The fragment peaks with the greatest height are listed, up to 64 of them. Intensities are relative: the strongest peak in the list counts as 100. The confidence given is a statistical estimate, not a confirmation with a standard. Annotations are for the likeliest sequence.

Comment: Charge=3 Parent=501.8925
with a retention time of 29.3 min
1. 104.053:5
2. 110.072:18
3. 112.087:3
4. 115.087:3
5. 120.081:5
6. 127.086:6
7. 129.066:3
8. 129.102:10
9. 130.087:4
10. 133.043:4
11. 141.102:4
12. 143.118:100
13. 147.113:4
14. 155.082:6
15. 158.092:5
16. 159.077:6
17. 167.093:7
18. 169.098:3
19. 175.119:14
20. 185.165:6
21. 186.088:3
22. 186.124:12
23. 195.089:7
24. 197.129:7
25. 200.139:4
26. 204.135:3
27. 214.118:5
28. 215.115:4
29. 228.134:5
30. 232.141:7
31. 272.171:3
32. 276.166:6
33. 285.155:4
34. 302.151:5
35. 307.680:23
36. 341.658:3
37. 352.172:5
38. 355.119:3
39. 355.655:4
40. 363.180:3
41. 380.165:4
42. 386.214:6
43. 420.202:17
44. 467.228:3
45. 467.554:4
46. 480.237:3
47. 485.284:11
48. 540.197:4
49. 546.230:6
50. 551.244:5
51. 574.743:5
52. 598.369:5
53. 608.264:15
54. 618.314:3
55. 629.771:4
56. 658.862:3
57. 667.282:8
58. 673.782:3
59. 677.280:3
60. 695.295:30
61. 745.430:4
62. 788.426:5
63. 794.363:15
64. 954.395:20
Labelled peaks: 175.12 y1; 232.14 y2; 363.18 y3; 420.20 y4; 551.24 y5; 608.26 y6; 695.30 y7; 794.36 y8; 954.40 y9; 546.23 y10++; 574.74 y11++; 667.28 y13++; 228.13 b2; 355.66 b6++; 158.09 y1-NH3; 215.12 y2-NH3; 677.28 y7-H2O; 629.77 y12-H2O++; 143.12 a1; 200.14 a2; 167.09 int. GH-CO; 186.09 int. GQ; 195.09 int. GH; 355.12 int. GHC[Carbamidomethyl]; 380.17 int. GQGH; 104.05 imm(M); 110.07 imm(H); 112.09 imm(R-NH3); 133.04 imm(C(cam))
Top candidate: [Carbamidomethyl]-IGQGHC[Carbamidomethyl]VSGMGMGR
Conf.: 85%
Competing matches: another sequence or form 15%
Calculated mass: 1502.6541 Da; Precursor error: +1.1 ppm; Observed mass: 1502.656 Da; Stretches of unproven order: none

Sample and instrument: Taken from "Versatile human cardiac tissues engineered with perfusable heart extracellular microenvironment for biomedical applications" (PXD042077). The biological source of the sample is Sus scrofa domesticus. Sample details: material: decellularized heart extracellular matrix hydrogel. Protein digestion was performed with trypsin. Instrument and fragmentation method: Q Exactive HF, HCD.